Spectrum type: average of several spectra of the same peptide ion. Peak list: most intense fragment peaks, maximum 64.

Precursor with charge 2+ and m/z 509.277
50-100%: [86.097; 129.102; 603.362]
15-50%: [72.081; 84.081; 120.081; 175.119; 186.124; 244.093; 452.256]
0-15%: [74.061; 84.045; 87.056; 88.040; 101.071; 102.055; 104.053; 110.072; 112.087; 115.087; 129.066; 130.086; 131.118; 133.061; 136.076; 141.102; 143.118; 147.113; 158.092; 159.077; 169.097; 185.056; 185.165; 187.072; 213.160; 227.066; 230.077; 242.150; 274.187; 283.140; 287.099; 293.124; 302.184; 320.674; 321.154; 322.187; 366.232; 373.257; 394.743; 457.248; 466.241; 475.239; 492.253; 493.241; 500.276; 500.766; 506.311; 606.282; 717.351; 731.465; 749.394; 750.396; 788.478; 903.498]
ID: NN[Deamidated]GKPALFR
Confidence in the match: very high
Close rivals: none
Modified residues: deamidation on N2 | Bond coverage: 7 of 8 | Source protein: FKBP-type 16 kDa peptidyl-prolyl cis-trans isomerase (fkpB, P0AEM0) | Location: 30-38
Ions assigned: 175.119 y1, 322.187 y2, 506.311 y4, 603.362 y5, 302.184 y5 2+, 366.232 y6 2+, 788.478 y7, 394.743 y7 2+, 903.498 y8, 452.256 y8 2+, 230.077 b2, 287.099 b3, 158.092 y1-NH3, 283.140 b6-H2O 2+, 87.056 a1, 500.276 prec-H2O 2+, 500.766 prec-NH3 2+, 141.102 internal PA-CO, 169.097 internal PA, 186.124 internal GK, 84.081 imm(K-NH3), 86.097 imm(L/I), 112.087 imm(R-NH3), 120.081 imm(F)

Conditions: Sample source (organism): Escherichia coli. Fragmentation method: HCD.